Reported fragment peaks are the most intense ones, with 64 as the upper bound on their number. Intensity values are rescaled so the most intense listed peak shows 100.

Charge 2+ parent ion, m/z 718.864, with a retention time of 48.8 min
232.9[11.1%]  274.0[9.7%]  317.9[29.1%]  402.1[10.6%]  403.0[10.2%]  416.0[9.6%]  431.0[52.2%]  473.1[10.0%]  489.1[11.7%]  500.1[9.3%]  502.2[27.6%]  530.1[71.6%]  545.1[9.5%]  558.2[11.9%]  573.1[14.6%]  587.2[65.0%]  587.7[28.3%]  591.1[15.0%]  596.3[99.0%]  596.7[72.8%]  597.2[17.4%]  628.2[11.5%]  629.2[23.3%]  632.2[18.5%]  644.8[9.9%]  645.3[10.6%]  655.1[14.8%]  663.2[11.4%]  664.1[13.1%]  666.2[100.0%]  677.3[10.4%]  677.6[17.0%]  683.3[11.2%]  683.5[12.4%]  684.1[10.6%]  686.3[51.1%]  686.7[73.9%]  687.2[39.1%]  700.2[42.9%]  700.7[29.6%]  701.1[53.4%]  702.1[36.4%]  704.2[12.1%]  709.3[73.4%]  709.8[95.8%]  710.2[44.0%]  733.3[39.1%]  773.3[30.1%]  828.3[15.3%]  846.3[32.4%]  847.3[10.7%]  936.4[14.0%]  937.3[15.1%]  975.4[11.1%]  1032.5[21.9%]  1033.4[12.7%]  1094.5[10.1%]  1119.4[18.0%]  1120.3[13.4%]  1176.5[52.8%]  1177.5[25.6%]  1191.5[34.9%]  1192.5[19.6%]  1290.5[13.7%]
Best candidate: M[+15.9949]IGSGEITTDGVIK [fairly high, 90%]
Modifications: oxidation on M1
Formula: C60H105N15O23S
Matched intensity: 25%
Cleavages seen: 10 of 13
Order taken from the database: T9-D10, G11-I13
Matched peaks: 317.9 = b(3); 416.0 = y(4); 573.1 = b(6)-H2O; 591.1 = b(6); 632.2 = y(6); 645.3 = y(13) 2+; 704.2 = b(7); 709.8 = p-H2O 2+; 733.3 = y(7); 828.3 = y(8)-H2O; 846.3 = y(8); 847.3 = y(8) 13C; 975.4 = y(9); 1032.5 = y(10); 1033.4 = y(10) 13C; 1119.4 = y(11); 1120.3 = y(11) 13C; 1176.5 = y(12); 1290.5 = b(13)

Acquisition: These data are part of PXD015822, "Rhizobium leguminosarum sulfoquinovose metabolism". Sample organism: Rhizobium cf. leguminosarum. The sample: material: whole cell lysate; treatment: sulfoquinovose. Digestion enzyme: trypsin. Acquisition: CID on LTQ Orbitrap Elite. MS2 resolution: low (0.5 m/z tolerance).